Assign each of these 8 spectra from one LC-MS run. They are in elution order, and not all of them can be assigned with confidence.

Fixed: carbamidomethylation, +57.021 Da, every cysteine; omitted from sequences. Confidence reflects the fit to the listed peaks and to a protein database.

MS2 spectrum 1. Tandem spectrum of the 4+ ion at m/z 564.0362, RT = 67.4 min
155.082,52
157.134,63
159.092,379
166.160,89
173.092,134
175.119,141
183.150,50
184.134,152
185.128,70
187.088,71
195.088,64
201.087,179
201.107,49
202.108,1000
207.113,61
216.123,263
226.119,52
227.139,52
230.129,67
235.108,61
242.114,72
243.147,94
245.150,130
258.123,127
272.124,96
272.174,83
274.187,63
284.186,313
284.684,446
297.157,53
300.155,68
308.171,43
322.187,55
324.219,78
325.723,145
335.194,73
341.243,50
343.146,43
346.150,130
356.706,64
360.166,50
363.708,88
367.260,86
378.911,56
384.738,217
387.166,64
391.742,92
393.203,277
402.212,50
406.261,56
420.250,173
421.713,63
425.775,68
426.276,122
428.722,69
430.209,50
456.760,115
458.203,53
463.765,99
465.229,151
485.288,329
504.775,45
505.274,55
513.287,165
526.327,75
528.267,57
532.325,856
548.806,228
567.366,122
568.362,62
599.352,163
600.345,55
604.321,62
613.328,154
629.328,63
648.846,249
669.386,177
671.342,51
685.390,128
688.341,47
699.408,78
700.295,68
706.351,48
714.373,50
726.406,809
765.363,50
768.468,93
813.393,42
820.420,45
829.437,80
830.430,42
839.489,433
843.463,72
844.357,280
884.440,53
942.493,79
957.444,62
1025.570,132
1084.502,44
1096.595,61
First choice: SGPMNKGDGIAEAWLGHPIFR
How sure: secure, 99%
Matched intensity: 39% | Backbone bonds with an ion: 12 of 20 | Protein's organism: Ectocarpus siliculosus | Neutral mass: 2252.116 Da | Order taken from the database: S1-P3, M4-G9, P18-I19
Ion assignments: 159.09 (immonium W) | 175.12 (y1) | 242.11 (b3) | 272.12 (int. AEA) | 308.17 (int. LGH) | 322.19 (y2) | 335.19 (y5++) | 343.15 (int. PMN) | 363.71 (y6++) | 387.17 (int. EAW) | 420.25 (y7++) | 458.20 (int. AEAW) | 504.78 (y8-NH3++) | 505.27 (y8-NH3++ isotope) | 513.29 (y8++) | 532.33 (y4) | 548.81 (y9++) | 604.32 (y10-H2O++) | 613.33 (y10++) | 648.85 (y11++) | 669.39 (y5) | 671.34 (y18+++) | 726.41 (y6) | 839.49 (y7) | 844.36 (b9) | 957.44 (b10) | 1025.57 (y8) | 1096.60 (y9)

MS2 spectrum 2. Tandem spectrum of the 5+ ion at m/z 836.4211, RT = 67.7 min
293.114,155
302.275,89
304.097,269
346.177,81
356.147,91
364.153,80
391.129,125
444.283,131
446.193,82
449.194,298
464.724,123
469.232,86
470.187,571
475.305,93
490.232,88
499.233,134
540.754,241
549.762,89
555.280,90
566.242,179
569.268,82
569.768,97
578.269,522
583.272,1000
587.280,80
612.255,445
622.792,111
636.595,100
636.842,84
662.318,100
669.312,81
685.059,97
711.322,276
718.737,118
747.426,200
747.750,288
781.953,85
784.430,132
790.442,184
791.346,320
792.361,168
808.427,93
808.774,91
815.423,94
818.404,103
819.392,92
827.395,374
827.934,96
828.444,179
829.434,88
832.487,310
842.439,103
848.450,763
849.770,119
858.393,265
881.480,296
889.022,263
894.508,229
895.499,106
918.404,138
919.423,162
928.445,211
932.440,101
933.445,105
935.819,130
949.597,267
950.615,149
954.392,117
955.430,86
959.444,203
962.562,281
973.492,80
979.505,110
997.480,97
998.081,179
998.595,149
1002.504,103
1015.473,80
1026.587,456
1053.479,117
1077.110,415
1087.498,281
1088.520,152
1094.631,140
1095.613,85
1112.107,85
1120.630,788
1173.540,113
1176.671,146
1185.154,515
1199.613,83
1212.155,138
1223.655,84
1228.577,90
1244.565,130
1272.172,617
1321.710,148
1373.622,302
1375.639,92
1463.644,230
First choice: NPEEIPFTSTGAEYVCE[Methyl]STGAFLTEEKVQPHLKAGAKK
How sure: secure, 99%
Matched intensity: 50% | Backbone bonds with an ion: 19 of 37 | Protein's organism: Ectocarpus siliculosus | Neutral mass: 4177.069 Da | Order taken from the database: N1-E4, P6-F7, T10-G11, C16-E17, E25-Q29, P30-K38
Ion assignments: 293.11 (int. EY) | 304.10 (int. CE[Methyl]) | 346.18 (int. PFT) | 356.15 (int. PEE) | 364.15 (int. AEY) | 391.13 (int. CE[Methyl]S) | 469.23 (int. PEEI) | 470.19 (b4) | 475.31 (y9++) | 555.28 (a5) | 566.24 (b5-NH3) | 583.27 (b5) | 662.32 (b6-H2O) | 747.43 (y21+++) | 781.95 (y14++) | 827.40 (b7) | 832.49 (y15++) | 848.45 (y23+++) | 881.48 (y24+++) | 889.02 (y16++) | 928.45 (b8) | 935.82 (y25+++) | 949.60 (y9) | 962.56 (y17++) | 997.48 (b9-H2O) | 998.08 (y18++) | 1002.50 (y27+++) | 1015.47 (b9) | 1026.59 (y19++) | 1077.11 (y20++) | 1112.11 (y21-NH3++) | 1120.63 (y21++) | 1173.54 (b11) | 1244.57 (b12) | 1272.17 (y23++) | 1321.71 (y24++) | 1373.62 (b13)

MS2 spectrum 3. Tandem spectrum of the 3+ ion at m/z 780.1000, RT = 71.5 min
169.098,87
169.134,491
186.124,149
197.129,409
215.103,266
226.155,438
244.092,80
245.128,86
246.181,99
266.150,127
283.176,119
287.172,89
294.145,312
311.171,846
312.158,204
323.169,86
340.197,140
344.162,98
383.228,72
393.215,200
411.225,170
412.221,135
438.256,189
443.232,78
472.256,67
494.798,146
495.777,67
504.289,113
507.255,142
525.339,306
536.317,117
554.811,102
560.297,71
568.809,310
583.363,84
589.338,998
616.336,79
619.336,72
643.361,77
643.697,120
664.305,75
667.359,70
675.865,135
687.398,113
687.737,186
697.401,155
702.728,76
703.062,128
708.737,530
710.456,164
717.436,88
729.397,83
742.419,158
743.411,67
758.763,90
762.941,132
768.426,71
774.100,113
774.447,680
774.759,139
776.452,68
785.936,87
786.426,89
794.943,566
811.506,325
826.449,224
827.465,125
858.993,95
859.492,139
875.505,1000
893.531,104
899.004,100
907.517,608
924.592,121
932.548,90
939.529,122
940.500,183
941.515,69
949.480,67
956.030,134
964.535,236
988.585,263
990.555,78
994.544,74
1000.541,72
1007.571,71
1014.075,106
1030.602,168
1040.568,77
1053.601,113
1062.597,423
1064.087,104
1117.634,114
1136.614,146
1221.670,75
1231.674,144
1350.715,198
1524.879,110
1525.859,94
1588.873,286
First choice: [Acetyl]-ATPVNPKPFLNELTGKPVM[Oxidation]VK
How sure: secure, 99%
Matched intensity: 79% | Backbone bonds with an ion: 17 of 20 | Protein's organism: Ectocarpus siliculosus | Neutral mass: 2337.278 Da | Order taken from the database: P8-F9, P17-V18, V20-K21
Ion assignments: 169.13 (int. PV-CO) | 186.12 (int. GK) | 197.13 (int. PV) | 215.10 (b2) | 226.16 (int. PK) | 244.09 (int. NE) | 245.13 (int. PF) | 246.18 (y2) | 283.18 (int. GKP) | 287.17 (int. TGK) | 294.15 (b3-H2O) | 311.17 (int. PVN) | 312.16 (b3) | 340.20 (int. NPK) | 344.16 (int. PVM[Oxidation]) | 383.23 (a4) | 393.22 (y3) | 411.23 (b4) | 412.22 (int. TPVN) | 438.26 (y8++) | 443.23 (int. PVM[Oxidation]V) | 472.26 (int. PFLN) | 494.80 (y9++) | 507.26 (b5-H2O) | 525.34 (y5-CH4SO) | 536.32 (int. PVNPK) | 583.36 (int. PKPFL) | 589.34 (y5) | 616.34 (y11++) | 675.87 (b12++) | 697.40 (int. PKPFLN) | 708.74 (y19+++) | 710.46 (y7-CH4SO) | 717.44 (y6) | 742.42 (y20+++) | 758.76 (precursor-CH4SO+++) | 762.94 (y14-CH4SO++) | 774.10 (precursor-H2O+++) | 774.45 (y7) | 785.94 (y14-H2O++) | 786.43 (y14-NH3++) | 794.94 (y14++) | 811.51 (y8-CH4SO) | 858.99 (y15++) | 859.49 (y15++ isotope) | 875.51 (y8) | 899.00 (y16-NH3++) | 907.52 (y16++) | 924.59 (y9-CH4SO) | 956.03 (y17-NH3++) | 964.54 (y17++) | 988.59 (y9) | 994.54 (b9) | 1014.08 (y18++) | 1030.60 (y19-CH4SO++) | 1053.60 (y19-H2O++) | 1062.60 (y19++) | 1117.63 (y10) | 1221.67 (b11) | 1231.67 (y11) | 1350.72 (b12) | 1524.88 (y14-CH4SO) | 1588.87 (y14)

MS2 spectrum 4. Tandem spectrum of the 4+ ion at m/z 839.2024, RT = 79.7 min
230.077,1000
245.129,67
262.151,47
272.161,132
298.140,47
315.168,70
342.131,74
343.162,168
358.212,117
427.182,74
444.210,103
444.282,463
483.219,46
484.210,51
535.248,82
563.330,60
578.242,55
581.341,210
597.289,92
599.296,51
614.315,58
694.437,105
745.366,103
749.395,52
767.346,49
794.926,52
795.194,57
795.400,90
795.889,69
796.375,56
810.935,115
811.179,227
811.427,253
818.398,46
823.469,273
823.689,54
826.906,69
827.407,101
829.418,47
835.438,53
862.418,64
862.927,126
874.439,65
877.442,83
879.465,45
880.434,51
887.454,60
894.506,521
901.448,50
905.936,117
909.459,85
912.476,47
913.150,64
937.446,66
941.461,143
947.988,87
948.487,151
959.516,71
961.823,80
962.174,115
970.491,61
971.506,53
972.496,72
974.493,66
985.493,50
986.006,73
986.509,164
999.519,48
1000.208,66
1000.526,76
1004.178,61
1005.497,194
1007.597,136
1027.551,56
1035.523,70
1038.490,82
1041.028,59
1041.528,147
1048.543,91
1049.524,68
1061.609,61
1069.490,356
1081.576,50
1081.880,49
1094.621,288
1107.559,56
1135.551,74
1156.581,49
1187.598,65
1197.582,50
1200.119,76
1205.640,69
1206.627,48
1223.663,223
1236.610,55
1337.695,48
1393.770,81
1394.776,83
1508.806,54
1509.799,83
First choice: IPFLFTVKDLVAKASAGGNQVKPGFQM[Oxidation]GGGFR
How sure: probable, 90%
Matched intensity: 24% | Backbone bonds with an ion: 13 of 31 | Protein's organism: Ectocarpus siliculosus | Neutral mass: 3352.780 Da | Order taken from the database: F5-D9, L10-V11, G17-V21, P23-R32
Ion assignments: 358.21 (b3) | 535.25 (y10++) | 599.30 (y11++) | 810.94 (y31++++) | 811.18 (y31++++ isotope) | 811.43 (y31++++ 2nd isotope) | 818.40 (y16-NH3++) | 826.91 (y16++) | 827.41 (y16++ isotope) | 862.42 (y17++) | 862.93 (y17++ isotope) | 905.94 (y18++) | 909.46 (y19-CH4SO++) | 941.46 (y19++) | 961.82 (y28+++) | 999.52 (y29+++) | 1005.50 (y20++) | 1041.03 (y21++) | 1048.54 (y30+++) | 1061.61 (b9) | 1069.49 (y10) | 1197.58 (y11)

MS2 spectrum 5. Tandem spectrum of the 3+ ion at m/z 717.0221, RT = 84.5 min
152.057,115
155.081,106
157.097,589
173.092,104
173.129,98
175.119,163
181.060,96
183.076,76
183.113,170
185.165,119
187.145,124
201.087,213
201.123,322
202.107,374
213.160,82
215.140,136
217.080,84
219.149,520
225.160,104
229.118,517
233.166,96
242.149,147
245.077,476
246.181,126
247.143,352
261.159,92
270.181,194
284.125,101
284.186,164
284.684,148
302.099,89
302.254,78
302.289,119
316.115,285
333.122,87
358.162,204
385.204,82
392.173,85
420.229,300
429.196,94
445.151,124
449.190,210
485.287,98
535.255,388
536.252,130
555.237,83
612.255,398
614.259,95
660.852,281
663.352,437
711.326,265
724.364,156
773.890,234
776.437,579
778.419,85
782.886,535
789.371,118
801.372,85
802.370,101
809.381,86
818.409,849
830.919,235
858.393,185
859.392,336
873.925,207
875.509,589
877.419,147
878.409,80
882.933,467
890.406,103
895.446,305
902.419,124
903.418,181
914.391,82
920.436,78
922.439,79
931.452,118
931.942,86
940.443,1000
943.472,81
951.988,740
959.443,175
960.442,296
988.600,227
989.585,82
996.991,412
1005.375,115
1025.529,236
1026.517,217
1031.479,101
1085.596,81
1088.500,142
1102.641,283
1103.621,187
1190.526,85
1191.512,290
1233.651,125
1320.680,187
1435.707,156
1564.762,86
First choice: GVLDEAEDSMNLVLKDCVK[Methyl]
How sure: probable, 85%
Next best: GVLDEAEDSMNLVLK[Methyl]DCVK (outside chance, 15%)
Same sequence; the site is what is uncertain.
Matched intensity: 54% | Backbone bonds with an ion: 15 of 18 | Protein's organism: Ectocarpus siliculosus | Neutral mass: 2148.044 Da | Order taken from the database: G1-V2, C17-K19
Ion assignments, assuming the first: 157.10 (b2) | 173.09 (int. EA-CO) | 183.08 (int. EA-H2O) | 185.17 (int. VL-CO) | 201.09 (int. EA) | 201.12 (int. LD-CO) | 202.11 (y3-NH3++) | 213.16 (int. VL) | 217.08 (int. DE-CO) | 229.12 (int. LD) | 245.08 (int. DE) | 270.18 (b3) | 316.12 (int. DEA) | 333.12 (int. SMN) | 358.16 (int. LDE) | 385.20 (b4) | 420.23 (y3) | 429.20 (int. LDEA) | 535.26 (y4) | 660.85 (y11++) | 663.35 (y5) | 773.89 (y13-H2O++) | 776.44 (y6) | 782.89 (y13++) | 818.41 (y14++) | 873.93 (y15-H2O++) | 875.51 (y7) | 882.93 (y15++) | 931.45 (y16-H2O++) | 931.94 (y16-NH3++) | 940.44 (y16++) | 988.60 (y8) | 996.99 (y17++) | 1085.60 (y9-NH3) | 1102.64 (y9) | 1233.65 (y10) | 1320.68 (y11) | 1435.71 (y12) | 1564.76 (y13)

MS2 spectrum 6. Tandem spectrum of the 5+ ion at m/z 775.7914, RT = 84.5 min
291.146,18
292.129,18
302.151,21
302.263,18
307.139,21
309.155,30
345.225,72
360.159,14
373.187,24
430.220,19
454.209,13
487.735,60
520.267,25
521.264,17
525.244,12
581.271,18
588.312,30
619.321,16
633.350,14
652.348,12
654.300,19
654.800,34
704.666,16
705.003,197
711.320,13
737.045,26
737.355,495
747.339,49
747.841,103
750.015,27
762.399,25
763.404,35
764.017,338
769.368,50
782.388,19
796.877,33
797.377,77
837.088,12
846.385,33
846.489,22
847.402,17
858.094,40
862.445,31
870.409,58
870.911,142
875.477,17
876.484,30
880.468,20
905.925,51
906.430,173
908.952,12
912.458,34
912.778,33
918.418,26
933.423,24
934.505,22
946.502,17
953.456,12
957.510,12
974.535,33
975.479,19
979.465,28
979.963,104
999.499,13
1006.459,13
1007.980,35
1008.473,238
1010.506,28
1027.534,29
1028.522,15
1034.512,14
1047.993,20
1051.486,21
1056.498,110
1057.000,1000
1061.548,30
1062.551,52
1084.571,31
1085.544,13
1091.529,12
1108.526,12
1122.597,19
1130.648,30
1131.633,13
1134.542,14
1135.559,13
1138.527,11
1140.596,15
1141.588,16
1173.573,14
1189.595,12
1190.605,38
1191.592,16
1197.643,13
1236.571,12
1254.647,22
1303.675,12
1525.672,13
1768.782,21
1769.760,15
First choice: ENVVRPANFIYPLFIHEEDFEVEIKPM[Oxidation]PGCLR
How sure: uncertain, 60%
Neutral mass: 3873.921 Da
Ion assignments: 430.22 (y3-H2O) | 652.35 (b11++) | 846.39 (y7) | 858.09 (y21+++) | 862.45 (b8-H2O) | 880.47 (b8) | 912.46 (y22+++) | 1010.51 (b25+++) | 1027.53 (b9) | 1051.49 (y17++) | 1122.60 (b10-H2O) | 1140.60 (b10) | 1303.68 (b11)

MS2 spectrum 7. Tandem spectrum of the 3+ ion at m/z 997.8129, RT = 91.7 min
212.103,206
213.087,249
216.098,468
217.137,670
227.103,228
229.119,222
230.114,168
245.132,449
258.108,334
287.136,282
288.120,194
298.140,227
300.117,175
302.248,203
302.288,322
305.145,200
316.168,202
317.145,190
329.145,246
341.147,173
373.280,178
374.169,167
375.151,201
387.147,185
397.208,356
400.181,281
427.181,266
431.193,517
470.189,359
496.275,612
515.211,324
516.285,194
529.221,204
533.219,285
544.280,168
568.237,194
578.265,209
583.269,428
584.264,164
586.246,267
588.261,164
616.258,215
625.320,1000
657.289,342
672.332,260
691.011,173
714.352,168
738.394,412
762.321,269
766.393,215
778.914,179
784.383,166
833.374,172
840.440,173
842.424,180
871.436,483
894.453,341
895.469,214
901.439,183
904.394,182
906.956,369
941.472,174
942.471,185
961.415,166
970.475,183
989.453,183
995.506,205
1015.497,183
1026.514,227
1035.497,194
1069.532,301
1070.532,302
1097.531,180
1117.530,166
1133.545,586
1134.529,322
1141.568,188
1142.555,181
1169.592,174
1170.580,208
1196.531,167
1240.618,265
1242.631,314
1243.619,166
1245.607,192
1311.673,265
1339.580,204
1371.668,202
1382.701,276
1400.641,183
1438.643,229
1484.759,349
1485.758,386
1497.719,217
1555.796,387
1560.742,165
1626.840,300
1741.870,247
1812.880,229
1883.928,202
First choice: LMADLQTELARLEAADAAEGAAATDTSQTG
How sure: secure, 99%
Matched intensity: 40% | Backbone bonds with an ion: 15 of 29 | Protein's organism: Ectocarpus siliculosus | Neutral mass: 2990.417 Da | Order taken from the database: L1-M2, T7-L9, A10-R11, L12-E13, E19-G20, A21-S27, Q28-G30
Ion assignments: 217.14 (a2) | 245.13 (b2) | 258.11 (int. AAD) | 287.14 (y3-H2O) | 288.12 (y3-NH3) | 305.15 (y3) | 316.17 (b3) | 317.15 (int. TSQ) | 329.15 (int. AADA) | 374.17 (y4-H2O) | 375.15 (y4-NH3) | 387.15 (int. EAAD) | 431.19 (b4) | 544.28 (b5) | 672.33 (b6) | 762.32 (y8-H2O) | 833.37 (y9-H2O) | 871.44 (b16++) | 904.39 (y10-H2O) | 906.96 (b17++) | 942.47 (b18++) | 961.42 (y11-H2O) | 1015.50 (b9) | 1026.51 (b20-H2O++) | 1035.50 (b20++) | 1069.53 (b10-NH3) | 1070.53 (b10-NH3 isotope) | 1097.53 (b22-H2O++) | 1133.55 (b23-NH3++) | 1242.63 (b11) | 1484.76 (b13) | 1485.76 (b13 isotope) | 1555.80 (b14) | 1626.84 (b15) | 1741.87 (b16) | 1812.88 (b17) | 1883.93 (b18)

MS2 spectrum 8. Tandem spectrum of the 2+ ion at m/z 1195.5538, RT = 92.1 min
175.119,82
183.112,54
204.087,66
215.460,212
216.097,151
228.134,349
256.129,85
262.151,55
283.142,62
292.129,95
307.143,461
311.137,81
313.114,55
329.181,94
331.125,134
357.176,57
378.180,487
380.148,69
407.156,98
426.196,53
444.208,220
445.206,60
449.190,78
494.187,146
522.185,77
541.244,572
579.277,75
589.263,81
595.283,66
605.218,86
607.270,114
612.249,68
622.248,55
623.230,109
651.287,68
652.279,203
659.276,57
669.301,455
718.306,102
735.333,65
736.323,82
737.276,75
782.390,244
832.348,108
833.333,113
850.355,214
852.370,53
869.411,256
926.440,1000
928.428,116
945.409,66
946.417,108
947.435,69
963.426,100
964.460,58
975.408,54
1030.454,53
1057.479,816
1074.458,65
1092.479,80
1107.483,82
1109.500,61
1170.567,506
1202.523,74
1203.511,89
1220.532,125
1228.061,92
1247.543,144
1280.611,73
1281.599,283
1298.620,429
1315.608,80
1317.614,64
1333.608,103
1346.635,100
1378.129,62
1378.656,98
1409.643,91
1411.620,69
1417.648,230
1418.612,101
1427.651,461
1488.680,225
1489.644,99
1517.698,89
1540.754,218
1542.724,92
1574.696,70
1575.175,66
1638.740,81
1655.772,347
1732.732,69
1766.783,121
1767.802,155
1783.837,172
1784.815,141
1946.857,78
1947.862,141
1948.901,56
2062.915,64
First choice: INTDYQDLEQLMGSIQYACK
How sure: secure, 99%
Matched intensity: 68% | Backbone bonds with an ion: 17 of 19 | Protein's organism: Ectocarpus siliculosus | Neutral mass: 2389.093 Da | Order taken from the database: I1-N2, C19-K20
Ion assignments: 216.10 (int. NT) | 228.13 (b2) | 292.13 (int. YQ) | 307.14 (y2) | 313.11 (int. NTD-H2O) | 329.18 (b3) | 331.13 (int. NTD) | 357.18 (int. QDL) | 378.18 (y3) | 407.16 (int. DYQ) | 426.20 (b4-H2O) | 444.21 (b4) | 494.19 (int. NTDY) | 522.19 (int. DYQD) | 541.24 (y4) | 579.28 (a5) | 589.26 (b5-H2O) | 607.27 (b5) | 652.28 (y5-NH3) | 669.30 (y5) | 718.31 (b6-NH3) | 735.33 (b6) | 782.39 (y6) | 832.35 (b7-H2O) | 833.33 (b7-NH3) | 850.36 (b7) | 869.41 (y7) | 926.44 (y8) | 946.42 (b8-NH3) | 1057.48 (y9) | 1092.48 (b9) | 1170.57 (y10) | 1202.52 (b10-H2O) | 1203.51 (b10-NH3) | 1220.53 (b10) | 1280.61 (y11-H2O) | 1281.60 (y11-NH3) | 1298.62 (y11) | 1315.61 (b11-H2O) | 1333.61 (b11) | 1409.64 (y12-H2O) | 1427.65 (y12) | 1540.75 (y13) | 1638.74 (y14-NH3) | 1655.77 (y14) | 1783.84 (y15)

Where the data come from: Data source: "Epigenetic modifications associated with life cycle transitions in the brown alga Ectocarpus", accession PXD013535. The sample was obtained from Ectocarpus siliculosus. The sample: strain: Ec32; material: histones from isolated nuclei; extract: acid-extracted histones, SDS-PAGE gel band, protease digest. Digestion enzyme: trypsin. Setup: Q Exactive HF-X, HCD.